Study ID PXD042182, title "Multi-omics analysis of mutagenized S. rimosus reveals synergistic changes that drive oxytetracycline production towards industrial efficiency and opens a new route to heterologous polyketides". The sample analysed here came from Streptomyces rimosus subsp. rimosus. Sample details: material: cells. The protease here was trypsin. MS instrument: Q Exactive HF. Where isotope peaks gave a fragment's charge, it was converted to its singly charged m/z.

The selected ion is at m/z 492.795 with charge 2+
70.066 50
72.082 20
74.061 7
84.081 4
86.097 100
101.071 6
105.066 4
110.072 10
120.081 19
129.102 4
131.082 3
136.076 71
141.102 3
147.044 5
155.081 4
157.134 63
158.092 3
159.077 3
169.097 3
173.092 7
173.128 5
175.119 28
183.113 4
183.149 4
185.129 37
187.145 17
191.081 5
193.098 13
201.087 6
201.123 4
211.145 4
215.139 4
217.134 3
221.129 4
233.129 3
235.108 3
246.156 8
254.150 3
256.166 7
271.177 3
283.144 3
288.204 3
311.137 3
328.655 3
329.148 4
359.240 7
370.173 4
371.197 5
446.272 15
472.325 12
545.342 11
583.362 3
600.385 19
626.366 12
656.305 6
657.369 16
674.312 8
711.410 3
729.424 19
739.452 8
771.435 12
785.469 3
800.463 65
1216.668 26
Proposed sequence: ALAEQLLAR (very strong, 98%)
Modified residues: none
Formula: C43H77N13O13
Calculated mass: 983.5764 Da
Matched intensity: 49%
Backbone bonds with an ion: 7 of 8
Protein: Serine hydroxymethyltransferase (glyA3, A0ABY3YZP1)
Protein positions: 297-305
Protein's organism: Streptomyces rimosus
Ion assignments: 175.119 [y1]; 246.156 [y2]; 359.240 [y3]; 472.325 [y4]; 600.385 [y5]; 729.424 [y6]; 800.463 [y7]; 185.129 [b2]; 256.166 [b3]; 158.092 [y1-NH3]; 583.362 [y5-NH3]; 711.410 [y6-H2O]; 157.134 [a2]; 173.092 [int(AE-CO)]; 201.087 [int(AE)]; 311.137 [int(AEQ-H2O)]; 329.148 [int(AEQ)]; 86.097 [imm. L/I]; 101.071 [imm. Q]